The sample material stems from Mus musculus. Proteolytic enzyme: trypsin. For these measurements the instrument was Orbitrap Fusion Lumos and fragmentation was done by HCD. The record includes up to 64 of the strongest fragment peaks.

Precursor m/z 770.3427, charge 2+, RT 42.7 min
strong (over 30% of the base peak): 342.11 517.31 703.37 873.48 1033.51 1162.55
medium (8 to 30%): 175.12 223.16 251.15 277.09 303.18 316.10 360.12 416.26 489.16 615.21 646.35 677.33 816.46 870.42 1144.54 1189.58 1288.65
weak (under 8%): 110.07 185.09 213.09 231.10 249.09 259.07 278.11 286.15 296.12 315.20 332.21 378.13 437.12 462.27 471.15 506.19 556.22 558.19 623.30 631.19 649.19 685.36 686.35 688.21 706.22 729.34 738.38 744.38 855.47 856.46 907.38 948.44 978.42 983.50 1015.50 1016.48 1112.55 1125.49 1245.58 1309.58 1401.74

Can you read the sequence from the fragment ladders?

A neutral mass of 1538.671 Da follows from the precursor at m/z 770.3427 with charge 2+.

y ladder (C-terminus first), start = water + proton (19.018):
y1 175.12: +156.10 = R
y2 303.18: +128.06 = Q
y3 416.26: +113.08 = L/I
y4 517.31: +101.05 = T
y5 646.35: +129.04 = E
y6 703.37: +57.02 = G
y7 816.46: +113.09 = L/I
y8 873.48: +57.02 = G
y9 1033.51: +160.03 = C(+57.02)
y10 1162.55: +129.04 = E
y11 1309.58: +147.03 = M(+15.99)
Mass difference, last y ion to MH+: 230.10 = a gap that fits E + T, or M + V (order open)

Series: b; read from: N-terminus; start: a proton (1.007):
b2 231.10: +230.09 = a gap that fits E + T, or M + V (order open)
b3 378.13: +147.03 = M(+15.99)

So far the sequence reads <230.09>M(ox)EC(cam)GLGETLQR, with masses in place of the unread parts. Each L may be isoleucine.

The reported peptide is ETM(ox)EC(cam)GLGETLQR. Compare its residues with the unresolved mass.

- ET: calculated 230.090, observed 230.09
Peptide mass: 1538.670 Da (calculated).

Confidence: firm
Peak annotations: 703.37 (y6+), 873.48 (y8+), 1033.51 (y9+), 1162.55 (y10+), 517.31 (y4+), 360.12 (b3-H2O+), 489.16 (b4-H2O+), 816.46 (y7+), 175.12 (y1+), 277.09 (internal-M(ox)E), 303.18 (y2+), 646.35 (y5+), 416.26 (y3+), 1144.54 (y10-H2O+), 378.13 (b3+), 249.09 (internal-TM(ox)), 706.22 (b6-H2O+), 1016.48 (y9-NH3+), 259.07 (internal-M(ox)E-H2O), 437.12 (internal-M(ox)EC(cam)), 1245.58 (y11-CH4SO+), 213.09 (b2-H2O+), 856.46 (y8-NH3+), 1309.58 (y11+), 685.36 (y6-H2O+), 286.15 (y2-NH3+), 686.35 (y6-NH3+), 231.10 (b2+), 855.47 (y8-H2O+), 649.19 (b5-H2O+), 1015.50 (y9-H2O+)